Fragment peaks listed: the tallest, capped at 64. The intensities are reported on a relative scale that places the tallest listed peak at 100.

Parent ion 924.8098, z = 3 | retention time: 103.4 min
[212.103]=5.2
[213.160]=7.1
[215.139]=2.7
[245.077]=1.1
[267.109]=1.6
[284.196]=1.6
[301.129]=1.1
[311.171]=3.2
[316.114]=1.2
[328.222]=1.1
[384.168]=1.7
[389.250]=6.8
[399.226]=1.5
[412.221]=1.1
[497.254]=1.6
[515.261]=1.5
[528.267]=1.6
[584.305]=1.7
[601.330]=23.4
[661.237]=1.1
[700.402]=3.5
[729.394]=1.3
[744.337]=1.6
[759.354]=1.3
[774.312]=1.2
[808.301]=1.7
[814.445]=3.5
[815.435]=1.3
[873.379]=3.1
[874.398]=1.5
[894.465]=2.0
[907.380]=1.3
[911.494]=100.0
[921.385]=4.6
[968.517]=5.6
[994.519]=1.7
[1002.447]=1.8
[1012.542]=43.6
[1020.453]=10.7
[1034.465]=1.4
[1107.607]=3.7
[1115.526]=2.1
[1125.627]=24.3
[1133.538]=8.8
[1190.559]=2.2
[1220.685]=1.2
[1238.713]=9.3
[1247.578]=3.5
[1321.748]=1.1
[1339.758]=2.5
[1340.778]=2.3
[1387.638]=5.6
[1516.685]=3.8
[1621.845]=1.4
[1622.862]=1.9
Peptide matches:
#1 VIADESEEFIGGWTLLTPNVPDTIR: 99%
Elemental formula: C125H194N30O41
Precursor mass error: +2.1 ppm
Matched intensity: 88%
Bond coverage: 19 of 24
From protein: Uncharacterized protein (SMACR_04020, A0A8S8ZQE1)
Position in protein: 733-757
Precursor neutral mass: 2771.408 Da
Assigned peaks: internal PN = 212.103; b2 = 213.160; internal TL = 215.139; internal DE = 245.077; b3 = 284.196; internal GGW = 301.129; internal PNV = 311.171; internal ADE = 316.114; internal TLL = 328.222; y3 = 389.250; b4 = 399.226; internal TPNV = 412.221; b5 = 528.267; y5-17 = 584.305; y5 = 601.330; y6 = 700.402; b7 = 744.337; y7 = 814.445; b8 = 873.379; y8-17 = 894.465; y8 = 911.494; b9-18 = 1002.447; y9 = 1012.542; b9 = 1020.453; y10-18 = 1107.607; b10-18 = 1115.526; y10 = 1125.627; b10 = 1133.538; b11 = 1190.559; y11 = 1238.713; b12 = 1247.578; y12-18 = 1321.748; y12 = 1339.758; b14-18 = 1516.685; y15-17 = 1622.862

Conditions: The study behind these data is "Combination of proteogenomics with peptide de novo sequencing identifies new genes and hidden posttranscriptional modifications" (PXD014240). Sample from Sordaria macrospora. Sample conditions: strain: R19027 (wild type); genotype: wild type; genome: PRJNA391581; material: mycelium; time: 7 days; medium: BMM liquid medium; method: trypsin digestion, pH 8. The enzyme used for digestion was trypsin.